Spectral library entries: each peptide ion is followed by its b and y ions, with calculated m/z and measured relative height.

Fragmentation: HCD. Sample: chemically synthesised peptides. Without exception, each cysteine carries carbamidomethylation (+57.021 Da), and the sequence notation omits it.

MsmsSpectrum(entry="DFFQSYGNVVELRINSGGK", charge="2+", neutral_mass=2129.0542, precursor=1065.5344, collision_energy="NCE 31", peakList=[(147.113, 7, "y1"), (204.134, 6, "y2"), (261.156, 22, "y3"), (263.103, 100, "b2"), (348.188, 26, "y4"), (410.171, 50, "b3"), (462.231, 21, "y5"), (538.230, 24, "b4"), (575.315, 9, "y6"), (625.262, 35, "b5"), (731.416, 40, "y7"), (753.407, 18, "y14++"), (796.923, 28, "y15++"), (844.500, 49, "y8"), (860.952, 27, "y16++"), (934.487, 40, "y17++"), (973.543, 69, "y9"), (1008.021, 18, "y18++"), (1072.611, 84, "y10"), (1171.679, 33, "y11"), (1285.722, 31, "y12"), (1342.744, 88, "y13"), (1505.807, 37, "y14"), (1592.839, 27, "y15")])

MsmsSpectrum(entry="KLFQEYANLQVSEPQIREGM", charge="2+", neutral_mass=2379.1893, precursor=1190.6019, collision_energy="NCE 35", peakList=[(150.058, 3, "y1"), (242.186, 9, "b2"), (336.122, 2, "y3"), (492.223, 21, "y4"), (517.313, 5, "b4"), (605.308, 11, "y5"), (646.356, 8, "b5"), (733.366, 3, "y6"), (809.419, 6, "b6"), (830.419, 100, "y7"), (880.456, 7, "b7"), (959.461, 6, "y8"), (994.499, 4, "b8"), (1046.494, 30, "y9"), (1107.583, 3, "b9"), (1145.562, 20, "y10")])

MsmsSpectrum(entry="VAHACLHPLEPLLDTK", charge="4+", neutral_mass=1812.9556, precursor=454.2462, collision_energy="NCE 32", peakList=[(147.113, 21, "y1"), (171.113, 4, "b2"), (238.639, 4, "y4++"), (248.160, 83, "y2"), (263.799, 1, "b7+++"), (296.150, 2, "b8+++"), (308.172, 17, "b3"), (343.708, 6, "y6++"), (363.187, 32, "y3"), (376.859, 3, "b10+++"), (379.209, 6, "b4"), (395.195, 33, "b7++"), (409.210, 1, "b11+++"), (443.721, 14, "b8++"), (476.271, 62, "y4"), (500.263, 32, "b9++"), (513.297, 1, "y9++"), (539.240, 3, "b5"), (564.785, 100, "b10++"), (589.356, 9, "y5"), (613.311, 28, "b11++"), (652.324, 10, "b6"), (669.853, 3, "b12++"), (686.408, 8, "y6"), (789.382, 32, "b7"), (999.519, 1, "b9"), (1025.588, 1, "y9"), (1128.562, 2, "b10")])

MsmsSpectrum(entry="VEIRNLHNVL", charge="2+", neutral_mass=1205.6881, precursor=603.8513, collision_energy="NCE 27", peakList=[(229.118, 4, "b2"), (231.170, 1, "y2"), (345.213, 2, "y3"), (431.748, 20, "b7++"), (482.272, 4, "y4"), (488.770, 100, "b8++"), (489.796, 6, "y8++"), (498.303, 1, "b4"), (538.304, 42, "b9++"), (554.317, 1, "y9++"), (612.346, 1, "b5"), (725.430, 10, "b6"), (862.489, 16, "b7"), (865.500, 1, "y7"), (976.532, 2, "b8"), (978.584, 2, "y8"), (1107.627, 1, "y9")])

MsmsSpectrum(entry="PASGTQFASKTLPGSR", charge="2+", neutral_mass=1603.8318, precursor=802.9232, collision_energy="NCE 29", peakList=[(169.097, 19, "b2"), (175.119, 10, "y1"), (256.129, 15, "b3"), (313.151, 8, "b4"), (319.172, 4, "y3"), (414.198, 14, "b5"), (416.225, 100, "y4"), (529.309, 21, "y5"), (532.298, 4, "y10++"), (542.257, 22, "b6"), (596.328, 5, "y11++"), (630.357, 38, "y6"), (646.852, 8, "y12++"), (675.362, 20, "y13++"), (689.325, 18, "b7"), (718.878, 97, "y14++"), (754.397, 31, "y15++"), (758.452, 22, "y7"), (760.362, 14, "b8"), (845.484, 54, "y8"), (847.394, 4, "b9"), (916.521, 69, "y9"), (975.489, 17, "b10"), (1063.589, 67, "y10"), (1076.537, 10, "b11"), (1189.621, 35, "b12"), (1191.648, 33, "y11"), (1292.696, 9, "y12"), (1349.717, 12, "y13"), (1430.727, 4, "b15"), (1436.749, 17, "y14"), (1507.786, 6, "y15")])

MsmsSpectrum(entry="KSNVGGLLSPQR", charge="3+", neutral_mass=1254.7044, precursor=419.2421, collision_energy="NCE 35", peakList=[(175.119, 34, "y1"), (200.619, 34, "y3++"), (216.134, 1, "b2"), (243.637, 4, "b5++"), (244.135, 8, "y4++"), (272.148, 1, "b6++"), (303.178, 16, "y2"), (330.177, 10, "b3"), (400.230, 92, "y3"), (429.246, 8, "b4"), (486.267, 4, "b5"), (487.262, 100, "y4"), (543.289, 32, "b6"), (600.346, 36, "y5"), (656.373, 39, "b7"), (713.430, 1, "y6"), (769.457, 5, "b8"), (770.452, 4, "y7"), (827.473, 1, "y8")])

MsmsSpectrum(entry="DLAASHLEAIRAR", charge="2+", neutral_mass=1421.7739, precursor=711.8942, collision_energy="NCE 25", peakList=[(175.119, 11, "y1"), (246.156, 4, "y2"), (298.145, 3, "b6++"), (300.155, 3, "b3"), (483.286, 3, "y8++"), (526.802, 5, "y9++"), (562.320, 5, "y10++"), (586.378, 10, "y5"), (589.320, 6, "b11++"), (595.283, 5, "b6"), (597.839, 9, "y11++"), (654.381, 100, "y12++"), (708.367, 4, "b7"), (715.421, 4, "y6"), (828.505, 4, "y7"), (837.410, 8, "b8"), (908.447, 5, "b9"), (1248.670, 3, "b12")])

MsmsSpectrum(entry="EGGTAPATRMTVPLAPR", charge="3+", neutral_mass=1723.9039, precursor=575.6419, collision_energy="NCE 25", peakList=[(175.119, 1, "y1"), (187.071, 2, "b2"), (277.176, 21, "y5++"), (326.711, 1, "y6++"), (343.209, 2, "y3"), (345.140, 1, "b4"), (416.178, 2, "b5"), (456.293, 2, "y4"), (520.805, 1, "y9++"), (553.346, 34, "y5"), (571.329, 2, "y10++"), (606.848, 3, "y11++"), (652.414, 2, "y6"), (655.374, 100, "y12++"), (690.893, 18, "y13++"), (741.417, 3, "y14++"), (753.462, 1, "y7"), (769.927, 7, "y15++"), (798.438, 4, "y16++"), (1172.573, 1, "b12")])